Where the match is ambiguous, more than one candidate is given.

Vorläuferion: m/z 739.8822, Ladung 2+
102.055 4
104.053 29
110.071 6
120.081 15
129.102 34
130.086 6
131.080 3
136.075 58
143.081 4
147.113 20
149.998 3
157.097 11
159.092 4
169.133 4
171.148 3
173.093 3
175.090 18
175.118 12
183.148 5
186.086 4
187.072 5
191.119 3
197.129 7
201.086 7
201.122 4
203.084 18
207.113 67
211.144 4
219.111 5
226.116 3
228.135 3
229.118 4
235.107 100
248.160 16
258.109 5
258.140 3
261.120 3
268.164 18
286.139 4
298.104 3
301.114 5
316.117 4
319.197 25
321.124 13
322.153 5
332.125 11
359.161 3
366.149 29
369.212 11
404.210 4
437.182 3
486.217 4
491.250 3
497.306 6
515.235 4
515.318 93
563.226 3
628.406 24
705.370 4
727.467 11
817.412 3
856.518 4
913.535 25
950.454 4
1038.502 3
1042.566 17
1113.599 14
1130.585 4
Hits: {"AYMAEGEVLPVATK": "confident"}
Modified residues: none; Chemical formula: C66H107N15O21S; Theoretical neutral mass: 1477.7487 Da; Explained intensity: 82%; Neutral mass: 1477.750 Da
Peaks accounted for: {"y(1) +K": 147.113, "y(2) +T": 248.160, "y(3) +A": 319.197, "y(5) +PV": 515.318, "y(6) +L": 628.406, "y(7) +V": 727.467, "y(8) +E": 856.518, "y(9) +G": 913.535, "y(10) +E": 1042.566, "y(11) +A": 1113.599, "b(2) +AY": 235.107, "b(3) +M": 366.149, "b(4) +A": 437.182, "y(1)-H2O": 129.102, "y(1)-NH3": 130.086, "y(5)-H2O": 497.306, "a(2)": 207.113, "internal-PV-CO": 169.133, "internal-AT": 173.093, "internal-MA-CO": 175.090, "internal-LP-CO": 183.148, "internal-EG": 187.072, "internal-PV": 197.129, "internal-AE": 201.086, "internal-EV-CO": 201.122, "internal-MA": 203.084, "internal-LP": 211.144, "internal-EV": 229.118, "internal-AEG": 258.109, "internal-PVA": 268.164, "internal-GEV": 286.139, "internal-MAE": 332.125, "internal-PVAT": 369.212, "imm. E": 102.055, "imm. M": 104.053, "imm. Y": 136.075}

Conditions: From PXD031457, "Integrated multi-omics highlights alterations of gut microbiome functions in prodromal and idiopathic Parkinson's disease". The sample: organism: human gut metagenome; material: feces. The digesting enzyme was trypsin. Measured on Q Exactive HF.